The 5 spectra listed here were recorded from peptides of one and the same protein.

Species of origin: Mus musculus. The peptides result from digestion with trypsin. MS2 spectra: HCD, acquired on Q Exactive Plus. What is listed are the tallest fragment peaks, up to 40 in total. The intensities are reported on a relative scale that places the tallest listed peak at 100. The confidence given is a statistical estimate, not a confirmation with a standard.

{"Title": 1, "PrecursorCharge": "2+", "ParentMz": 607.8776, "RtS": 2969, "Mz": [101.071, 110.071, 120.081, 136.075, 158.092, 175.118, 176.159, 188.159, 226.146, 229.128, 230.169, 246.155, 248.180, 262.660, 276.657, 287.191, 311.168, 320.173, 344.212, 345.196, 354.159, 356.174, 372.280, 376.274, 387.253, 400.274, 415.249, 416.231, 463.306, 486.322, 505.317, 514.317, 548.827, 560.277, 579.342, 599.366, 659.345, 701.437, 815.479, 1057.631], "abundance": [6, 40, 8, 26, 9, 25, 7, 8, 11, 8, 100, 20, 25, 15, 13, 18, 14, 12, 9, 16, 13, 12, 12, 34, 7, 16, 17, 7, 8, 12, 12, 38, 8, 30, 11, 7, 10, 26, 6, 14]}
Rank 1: (+229.16)-GLNPVEK(+229.16)
Conf.: 0.99
What each peak is:
376.27,y(1)
505.32,y(2)
701.44,y(4)
815.48,y(5)
287.19,b(1)
400.27,b(2)
514.32,b(3)
372.28,a(2)
486.32,a(3)
599.37,p-NH3++
311.17,NPV internal
230.17,intact tag

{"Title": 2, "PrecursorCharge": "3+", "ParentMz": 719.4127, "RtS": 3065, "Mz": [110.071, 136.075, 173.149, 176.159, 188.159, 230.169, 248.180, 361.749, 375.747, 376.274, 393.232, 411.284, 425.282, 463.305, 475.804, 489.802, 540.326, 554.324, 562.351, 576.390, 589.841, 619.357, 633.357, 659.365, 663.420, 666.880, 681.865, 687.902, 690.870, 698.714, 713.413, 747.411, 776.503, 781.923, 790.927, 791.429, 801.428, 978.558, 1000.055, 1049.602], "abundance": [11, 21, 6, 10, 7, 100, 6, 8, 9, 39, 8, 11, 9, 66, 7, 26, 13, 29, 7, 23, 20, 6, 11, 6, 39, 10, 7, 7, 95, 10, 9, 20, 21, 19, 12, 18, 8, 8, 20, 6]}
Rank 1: (+229.16)-YK(+229.16)VEEASDLSISK(+229.16)
Conf.: 0.99
What each peak is:
376.27,y(1)
463.31,y(2)
576.39,y(3)
663.42,y(4)
776.50,y(5)
978.56,y(7)
1049.60,y(8)
393.23,b(1)
375.75,b(2)++
425.28,b(3)++
489.80,b(4)++
554.32,b(5)++
589.84,b(6)++
633.36,b(7)++
690.87,b(8)++
747.41,b(9)++
790.93,b(10)++
681.87,b(8)-H2O++
781.92,b(10)-H2O++
713.41,p-H2O+++
136.08,imm. Y
230.17,intact tag
791.43,b(10)++ M+1

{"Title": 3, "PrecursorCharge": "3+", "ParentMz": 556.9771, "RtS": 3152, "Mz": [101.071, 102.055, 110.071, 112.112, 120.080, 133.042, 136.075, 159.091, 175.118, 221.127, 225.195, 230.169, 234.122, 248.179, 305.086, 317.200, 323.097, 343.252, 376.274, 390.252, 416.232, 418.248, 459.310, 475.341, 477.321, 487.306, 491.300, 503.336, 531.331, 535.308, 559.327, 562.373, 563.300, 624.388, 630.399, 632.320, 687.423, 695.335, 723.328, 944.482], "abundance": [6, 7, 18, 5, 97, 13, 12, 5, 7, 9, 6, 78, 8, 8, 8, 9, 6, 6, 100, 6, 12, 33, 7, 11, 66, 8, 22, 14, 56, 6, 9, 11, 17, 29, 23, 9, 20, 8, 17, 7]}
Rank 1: (+229.16)-LTDNGTEFSVK(+229.16)
Conf.: 0.99
What each peak is:
376.27,y(1)
475.34,y(2)
562.37,y(3)
343.25,b(1)
559.33,b(3)
531.33,a(3)
102.06,imm. E
120.08,imm. F
230.17,intact tag

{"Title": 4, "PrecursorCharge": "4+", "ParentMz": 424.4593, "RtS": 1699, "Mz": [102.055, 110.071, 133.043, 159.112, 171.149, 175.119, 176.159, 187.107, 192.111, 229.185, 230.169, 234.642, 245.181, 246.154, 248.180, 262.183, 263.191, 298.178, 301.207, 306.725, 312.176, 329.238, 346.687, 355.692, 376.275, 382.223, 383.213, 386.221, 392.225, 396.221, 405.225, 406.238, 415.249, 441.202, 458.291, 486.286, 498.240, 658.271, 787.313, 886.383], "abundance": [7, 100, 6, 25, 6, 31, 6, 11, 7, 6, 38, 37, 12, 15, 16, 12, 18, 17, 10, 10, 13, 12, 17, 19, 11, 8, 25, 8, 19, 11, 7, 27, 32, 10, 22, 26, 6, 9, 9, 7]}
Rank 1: (+229.16)-ANAHSVVEC(+57.02)DHAR
Conf.: 0.99
What each peak is:
175.12,y(1)
246.15,y(2)
383.21,y(3)
192.11,y(3)++
498.24,y(4)
658.27,y(5)
787.31,y(6)
886.38,y(7)
301.21,b(1)
415.25,b(2)
486.29,b(3)
312.18,b(4)++
355.69,b(5)++
405.23,b(6)++
346.69,b(5)-H2O++
396.22,b(6)-H2O++
458.29,a(3)
159.11,SV-CO internal
187.11,SV internal
102.06,imm. E
110.07,imm. H
133.04,imm. C(cam)
230.17,intact tag

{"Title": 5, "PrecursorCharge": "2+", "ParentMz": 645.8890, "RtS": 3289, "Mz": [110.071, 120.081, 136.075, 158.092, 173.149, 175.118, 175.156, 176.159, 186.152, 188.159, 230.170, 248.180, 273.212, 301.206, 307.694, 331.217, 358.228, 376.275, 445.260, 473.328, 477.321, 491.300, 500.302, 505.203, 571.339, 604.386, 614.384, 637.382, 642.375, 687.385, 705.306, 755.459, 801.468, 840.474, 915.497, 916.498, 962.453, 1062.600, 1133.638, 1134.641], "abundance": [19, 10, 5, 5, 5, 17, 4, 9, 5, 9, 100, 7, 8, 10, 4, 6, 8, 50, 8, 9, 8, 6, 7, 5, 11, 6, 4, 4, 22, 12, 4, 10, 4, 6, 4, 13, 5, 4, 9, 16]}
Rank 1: (+229.16)-AGSLELDK(+229.16)
Conf.: 0.90
What each peak is:
376.28,y(1)
491.30,y(2)
604.39,y(3)
301.21,b(1)
358.23,b(2)
445.26,b(3)
687.39,b(5)
915.50,b(7)
273.21,a(1)
230.17,intact tag

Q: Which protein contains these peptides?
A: Kinesin-like protein KIF11 (Kif11, Q6P9P6).

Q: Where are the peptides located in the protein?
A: ANAHSVVECDHAR (34-46), LTDNGTEFSVK (146-156), AGSLELDK (892-899), GLNPVEK (1022-1028), YKVEEASDLSISK (1029-1041).

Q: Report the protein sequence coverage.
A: 5% of the sequence (52 out of 1052 residues).